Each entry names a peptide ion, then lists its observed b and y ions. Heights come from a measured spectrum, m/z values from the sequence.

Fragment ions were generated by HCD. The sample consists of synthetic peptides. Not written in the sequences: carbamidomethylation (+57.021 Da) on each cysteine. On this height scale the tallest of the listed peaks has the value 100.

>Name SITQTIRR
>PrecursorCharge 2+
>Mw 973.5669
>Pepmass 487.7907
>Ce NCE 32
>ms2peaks
175.119: 100 "y1"
201.123: 36 "b2"
302.171: 6 "b3"
331.220: 3 "y2"
337.209: 7 "y5(2+)"
387.733: 48 "y6(2+)"
430.230: 2 "b4"
444.275: 9 "y7(2+)"
531.277: 4 "b5"
545.352: 11 "y4"
673.410: 12 "y5"
774.458: 27 "y6"
800.462: 26 "b7"
$$$$

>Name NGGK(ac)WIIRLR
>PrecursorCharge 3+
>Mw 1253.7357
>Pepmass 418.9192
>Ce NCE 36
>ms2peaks
172.072: 6 "b2"
175.119: 42 "y1"
222.656: 7 "y3(2+)"
279.198: 22 "y4(2+)"
288.203: 14 "y2"
335.740: 64 "y5(2+)"
428.779: 100 "y6(2+)"
444.304: 5 "y3"
513.832: 47 "y7(2+)"
542.343: 24 "y8(2+)"
557.388: 11 "y4"
570.854: 42 "y9(2+)"
670.472: 8 "y5"
856.552: 4 "y6"
$$$$

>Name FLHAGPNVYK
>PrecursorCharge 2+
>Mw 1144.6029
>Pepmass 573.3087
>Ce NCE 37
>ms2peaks
147.113: 63 "y1"
261.160: 5 "b2"
310.176: 69 "y2"
312.169: 4 "b6(2+)"
369.190: 7 "b7(2+)"
398.219: 89 "b3"
409.245: 13 "y3"
418.724: 1 "b8(2+)"
443.233: 100 "y8(2+)"
469.256: 22 "b4"
499.775: 6 "y9(2+)"
523.287: 4 "y4"
526.277: 16 "b5"
620.340: 18 "y5"
623.330: 1 "b6"
677.362: 56 "y6"
737.373: 36 "b7"
748.399: 69 "y7"
836.441: 18 "b8"
885.458: 25 "y8"
999.505: 2 "b9"
$$$$